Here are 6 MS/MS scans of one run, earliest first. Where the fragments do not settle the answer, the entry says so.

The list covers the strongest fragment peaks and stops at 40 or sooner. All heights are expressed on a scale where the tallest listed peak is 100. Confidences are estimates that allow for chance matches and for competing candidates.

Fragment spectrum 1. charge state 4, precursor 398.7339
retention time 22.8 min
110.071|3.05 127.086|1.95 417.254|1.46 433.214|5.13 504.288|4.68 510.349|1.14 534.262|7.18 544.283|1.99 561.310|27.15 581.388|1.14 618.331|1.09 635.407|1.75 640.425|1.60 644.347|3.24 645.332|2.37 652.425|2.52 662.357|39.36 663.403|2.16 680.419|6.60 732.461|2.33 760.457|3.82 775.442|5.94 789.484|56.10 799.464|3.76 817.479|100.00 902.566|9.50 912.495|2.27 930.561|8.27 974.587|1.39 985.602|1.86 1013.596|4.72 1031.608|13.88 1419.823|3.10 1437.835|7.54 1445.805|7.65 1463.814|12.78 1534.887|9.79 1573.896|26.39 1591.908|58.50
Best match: GPKRVAAHITGSNRK, near certain
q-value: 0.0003
Interpreted peaks: 110.071 [imm H], 127.086 [a2], 417.254 [y3], 504.288 [y4], 544.283 [y5-NH3], 561.310 [y5], 644.347 [y6-H2O], 645.332 [y6-NH3], 652.425 [a7], 662.357 [y6], 680.419 [b7], 775.442 [y7], 789.484 [a8], 799.464 [b8-H2O], 817.479 [b8], 902.566 [a9], 912.495 [y8], 930.561 [b9], 1013.596 [b10-H2O], 1031.608 [b10], 1419.823 [y13-H2O], 1437.835 [y13], 1445.805 [b14], 1534.887 [y14], 1591.908 [precursor]

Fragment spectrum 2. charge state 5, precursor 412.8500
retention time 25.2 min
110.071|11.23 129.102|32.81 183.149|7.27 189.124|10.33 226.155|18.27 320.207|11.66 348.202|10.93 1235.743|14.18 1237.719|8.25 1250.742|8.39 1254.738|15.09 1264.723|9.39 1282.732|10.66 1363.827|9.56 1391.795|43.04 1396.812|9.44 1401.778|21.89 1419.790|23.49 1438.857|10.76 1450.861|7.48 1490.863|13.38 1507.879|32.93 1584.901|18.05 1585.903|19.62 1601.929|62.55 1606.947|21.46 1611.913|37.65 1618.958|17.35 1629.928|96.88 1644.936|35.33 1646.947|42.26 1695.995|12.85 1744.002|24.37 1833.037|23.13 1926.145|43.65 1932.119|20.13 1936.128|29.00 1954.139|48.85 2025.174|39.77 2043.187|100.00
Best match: KVHGSLARAGKVRGQTPKVA, very likely
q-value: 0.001
Interpreted peaks: 110.071 [imm H], 189.124 [y2], 348.202 [b3-NH3], 1438.857 [y14], 1618.958 [a16], 1629.928 [b16-NH3], 1646.947 [b16], 1695.995 [y17], 1744.002 [b17], 1833.037 [y18], 1932.119 [y19], 1954.139 [b19-NH3]

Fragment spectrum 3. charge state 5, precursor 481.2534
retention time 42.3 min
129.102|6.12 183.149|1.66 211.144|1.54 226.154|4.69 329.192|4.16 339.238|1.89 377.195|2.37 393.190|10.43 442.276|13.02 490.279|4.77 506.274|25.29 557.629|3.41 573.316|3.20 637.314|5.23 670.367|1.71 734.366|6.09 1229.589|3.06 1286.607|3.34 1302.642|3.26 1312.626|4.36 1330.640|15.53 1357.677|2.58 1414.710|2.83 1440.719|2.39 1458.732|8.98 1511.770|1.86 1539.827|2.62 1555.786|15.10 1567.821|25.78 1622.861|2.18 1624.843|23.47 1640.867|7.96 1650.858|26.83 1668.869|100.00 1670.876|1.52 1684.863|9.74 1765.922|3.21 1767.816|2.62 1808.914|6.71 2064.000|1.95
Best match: LPKPAKPMSQMRMATPM[+15.9949]LMRA, toss-up; alternatively LPKPAKPMSQMRMATPMLM[+15.9949]RA, long shot
The doubt is over which residue is modified.
Interpreted peaks, assuming the first: 183.149 [a2], 211.144 [b2], 226.154 [int PK], 339.238 [b3], 377.195 [y3], 490.279 [y4], 573.316 [y5-CH4SO], 637.314 [y5], 670.367 [y6-CH4SO], 734.366 [y6], 1539.827 [a14], 1567.821 [b14], 1640.867 [a15], 1650.858 [b15-H2O], 1668.869 [b15], 1765.922 [b16], 1767.816 [y15], 2064.000 [y18]

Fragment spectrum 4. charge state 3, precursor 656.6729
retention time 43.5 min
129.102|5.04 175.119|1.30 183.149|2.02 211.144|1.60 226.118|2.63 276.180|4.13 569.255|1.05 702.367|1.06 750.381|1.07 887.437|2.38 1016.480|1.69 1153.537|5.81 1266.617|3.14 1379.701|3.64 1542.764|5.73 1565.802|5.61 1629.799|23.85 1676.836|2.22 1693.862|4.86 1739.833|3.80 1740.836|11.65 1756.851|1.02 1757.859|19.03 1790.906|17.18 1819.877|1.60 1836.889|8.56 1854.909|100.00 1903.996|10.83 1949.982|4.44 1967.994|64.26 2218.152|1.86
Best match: LPQSYLIHEHM[+15.9949]VITDR, near certain
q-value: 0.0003
Interpreted peaks: 175.119 [y1], 183.149 [a2], 211.144 [b2], 226.118 [int PQ], 750.381 [y6], 887.437 [y7], 1016.480 [y8], 1153.537 [y9], 1266.617 [y10], 1379.701 [y11], 1542.764 [y12], 1565.802 [y13-CH4SO], 1629.799 [y13], 1693.862 [y14-CH4SO], 1739.833 [y14-H2O], 1740.836 [y14-NH3], 1757.859 [y14], 1790.906 [y15-CH4SO], 1836.889 [y15-H2O], 1854.909 [y15], 1967.994 [precursor]

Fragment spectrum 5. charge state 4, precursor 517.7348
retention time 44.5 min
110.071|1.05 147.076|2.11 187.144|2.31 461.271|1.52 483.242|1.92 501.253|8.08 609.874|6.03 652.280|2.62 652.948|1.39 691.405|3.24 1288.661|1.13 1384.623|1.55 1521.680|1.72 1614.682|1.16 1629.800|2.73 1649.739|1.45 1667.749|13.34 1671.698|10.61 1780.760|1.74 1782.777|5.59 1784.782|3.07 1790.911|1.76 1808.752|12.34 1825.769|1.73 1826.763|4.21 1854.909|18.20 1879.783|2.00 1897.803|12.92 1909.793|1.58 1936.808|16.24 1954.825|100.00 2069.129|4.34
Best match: LGDDFRYTERTEWDHQ, very likely
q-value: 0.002
Interpreted peaks: 110.071 [imm H], 147.076 [y1], 652.280 [y15+++], 1649.739 [y12-H2O], 1667.749 [y12], 1782.777 [y13], 1784.782 [b14], 1879.783 [y14-H2O], 1897.803 [y14], 1936.808 [y15-H2O], 1954.825 [y15]

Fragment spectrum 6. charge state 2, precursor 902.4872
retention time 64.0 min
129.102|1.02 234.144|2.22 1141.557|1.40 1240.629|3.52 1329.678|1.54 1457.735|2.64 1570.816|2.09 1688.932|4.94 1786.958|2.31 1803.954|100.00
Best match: DLRSWTAVETVAQISK, very likely
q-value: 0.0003
Interpreted peaks: 129.102 [y1-H2O], 234.144 [y2], 1141.557 [b10-H2O], 1240.629 [b11-H2O], 1329.678 [b12], 1457.735 [b13], 1570.816 [b14], 1688.932 [y15], 1803.954 [precursor]

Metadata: Organism: Bos taurus. Immunopeptidomics of Theileria parva-infected bovine lymphocyte cell lines with defined BoLA genotypes, to identify parasite peptides presented by BoLA-I and BoLA-DR as candidate T-cell antigens. These runs hold BoLA-DR (ILA-21) eluted peptides from individual cell lines, split into pooled odd and even HPLC fractions. Measurement was carried out with no protease digestion.